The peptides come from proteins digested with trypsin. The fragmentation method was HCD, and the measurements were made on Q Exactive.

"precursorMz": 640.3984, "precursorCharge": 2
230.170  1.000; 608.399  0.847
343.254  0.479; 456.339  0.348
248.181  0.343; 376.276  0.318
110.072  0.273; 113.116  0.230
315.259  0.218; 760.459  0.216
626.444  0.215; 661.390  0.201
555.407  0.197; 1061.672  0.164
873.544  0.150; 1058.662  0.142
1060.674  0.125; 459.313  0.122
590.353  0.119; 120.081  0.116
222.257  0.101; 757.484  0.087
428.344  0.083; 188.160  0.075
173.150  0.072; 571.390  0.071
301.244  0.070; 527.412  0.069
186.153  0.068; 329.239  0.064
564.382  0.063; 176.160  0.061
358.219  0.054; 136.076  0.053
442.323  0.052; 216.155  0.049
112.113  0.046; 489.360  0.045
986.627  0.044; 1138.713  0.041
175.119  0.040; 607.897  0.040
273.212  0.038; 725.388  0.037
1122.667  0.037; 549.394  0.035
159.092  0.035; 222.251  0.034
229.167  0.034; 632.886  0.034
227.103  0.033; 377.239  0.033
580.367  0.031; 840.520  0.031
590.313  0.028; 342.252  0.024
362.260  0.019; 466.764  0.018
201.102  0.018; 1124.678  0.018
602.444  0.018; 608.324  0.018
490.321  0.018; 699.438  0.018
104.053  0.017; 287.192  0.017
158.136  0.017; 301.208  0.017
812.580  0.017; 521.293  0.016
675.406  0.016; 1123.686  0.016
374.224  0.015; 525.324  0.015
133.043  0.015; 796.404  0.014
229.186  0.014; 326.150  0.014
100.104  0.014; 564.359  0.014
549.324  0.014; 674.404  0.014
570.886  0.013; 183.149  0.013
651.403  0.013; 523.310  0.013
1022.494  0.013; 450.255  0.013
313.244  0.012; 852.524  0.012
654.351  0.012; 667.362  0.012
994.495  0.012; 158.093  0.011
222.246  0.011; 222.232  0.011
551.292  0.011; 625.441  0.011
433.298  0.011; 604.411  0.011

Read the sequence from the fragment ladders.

The precursor ion (m/z 640.3984, charge 2+) has a neutral mass of 1278.782 Da.

Reading the y ions from the C-terminus, with water plus a proton (19.018) as the start:
y1 376.276: +357.258 = K(+229.16)
y2 523.310: +147.034 = M(+15.99)
y3 654.351: +131.041 = M
y4 725.388: +71.037 = A
How far from the last y ion to MH+? 554.40 = residues left unassigned

The b series is read from the N-terminus and starts from a proton (1.007):
b1 343.254: +342.247 = L/I with the terminal +229.16
b2 456.339: +113.085 = L/I
b3 555.407: +99.068 = V
b4 626.444: +71.037 = A
b5 757.484: +131.040 = M
How far from the last b ion to MH+ minus water? 504.29 = possibly K(+229.16) + M(+15.99) (order not shown)

The assignment is [TMT6plex]-LIVAMM[Oxidation]K[TMT6plex], and calculation gives its mass as 1278.781 Da. The ladders do not distinguish L from I.

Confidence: 0.99
Annotated peaks: imm(M) 104.053, intact tag 230.170, a1 315.259, b1 343.254, y1 376.276, a2 428.344, b2 456.339, y2-CH4SO 459.313, y2 523.310, a3 527.412, b3 555.407, y3-CH4SO 590.353, p-CH4SO 2+ 608.399, b4 626.444, y3 654.351, y4-CH4SO 661.390, y4 725.388, b5 757.484, y5-CH4SO 760.459, b6-CH4SO 840.520, y6-CH4SO 873.544